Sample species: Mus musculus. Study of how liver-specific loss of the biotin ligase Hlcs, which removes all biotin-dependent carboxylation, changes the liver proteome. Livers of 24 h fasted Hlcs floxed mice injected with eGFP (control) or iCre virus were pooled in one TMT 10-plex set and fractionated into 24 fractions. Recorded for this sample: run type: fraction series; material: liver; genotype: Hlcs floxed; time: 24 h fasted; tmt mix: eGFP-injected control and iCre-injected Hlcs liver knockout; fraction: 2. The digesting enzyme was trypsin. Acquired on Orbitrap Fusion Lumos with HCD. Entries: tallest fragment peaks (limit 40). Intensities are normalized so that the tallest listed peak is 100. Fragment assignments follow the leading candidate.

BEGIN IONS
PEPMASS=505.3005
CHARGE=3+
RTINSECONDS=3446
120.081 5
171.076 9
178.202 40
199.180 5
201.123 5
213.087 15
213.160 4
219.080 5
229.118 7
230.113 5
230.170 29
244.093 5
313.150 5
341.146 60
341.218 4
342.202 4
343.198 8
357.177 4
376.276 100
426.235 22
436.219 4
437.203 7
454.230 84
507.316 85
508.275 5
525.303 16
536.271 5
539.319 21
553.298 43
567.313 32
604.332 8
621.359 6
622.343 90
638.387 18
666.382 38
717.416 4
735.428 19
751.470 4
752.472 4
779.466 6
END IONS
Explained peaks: 376.276 y1 +K[+229.1629]; 507.316 y2 +M; 622.343 y3 +D; 735.428 y4 +L; 454.230 b4; 567.313 b5 +L; 666.382 b6 +V; 779.466 b7 +I; 604.332 y3-H2O; 717.416 y4-H2O; 436.219 b4-H2O; 437.203 b4-NH3; 426.235 a4; 539.319 a5; 638.387 a6; 751.470 a7; 201.123 int LD-CO; 213.087 int PD; 213.160 int LV; 229.118 int LD; 244.093 int DQ; 341.146 int PDQ; 341.218 int QLV; 342.202 int ILD; 357.177 int DQL; 553.298 int PDQLV; 230.170 intact tag
Proposed sequence: IPDQLVILDMK[+229.1629]
Match confidence: 0.99
Other contenders: none
Formula: C66[13C]4H121N14[15N]O19S
Monoisotopic mass: 1512.8788 Da
Intensity explained: 86%
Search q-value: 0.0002
Organism: Mus musculus
Observed mass: 1512.880 Da
Residues whose order the peaks leave open: I1-Q4